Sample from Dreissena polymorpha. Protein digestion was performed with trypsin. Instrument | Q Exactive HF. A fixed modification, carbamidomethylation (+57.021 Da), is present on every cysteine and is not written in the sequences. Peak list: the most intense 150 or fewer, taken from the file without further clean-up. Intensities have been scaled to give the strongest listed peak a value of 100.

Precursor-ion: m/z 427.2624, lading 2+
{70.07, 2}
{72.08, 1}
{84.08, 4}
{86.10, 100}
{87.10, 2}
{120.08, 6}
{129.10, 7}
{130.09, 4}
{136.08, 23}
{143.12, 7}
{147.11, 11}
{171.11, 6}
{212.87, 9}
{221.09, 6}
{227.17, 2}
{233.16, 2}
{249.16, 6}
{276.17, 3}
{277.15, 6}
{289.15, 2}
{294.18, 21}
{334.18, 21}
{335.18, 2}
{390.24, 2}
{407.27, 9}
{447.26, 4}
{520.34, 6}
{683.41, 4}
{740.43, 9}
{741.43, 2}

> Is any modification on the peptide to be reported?
No, none to report.

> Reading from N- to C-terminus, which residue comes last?
Lysine (K).

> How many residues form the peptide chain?
It contains 7 residues.

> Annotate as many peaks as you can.
  147.11 y1 +K
  407.27 y3 +FL
  520.34 y4 +I
  683.41 y5 +Y
  171.11 b2 +AV
  334.18 b3 +Y
  447.26 b4 +I
  129.10 y1-18
  130.09 y1-17
  390.24 y3-17
  143.12 a2
  249.16 int YI-28
  277.15 int YI
  72.08 V immonium
  84.08 K-17 immonium
  86.10 L/I immonium
  120.08 F immonium
  136.08 Y immonium
  87.10 L/I immonium 13C
  335.18 b3 13C

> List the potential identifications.
AVYIFLK
Posterior probability: 85%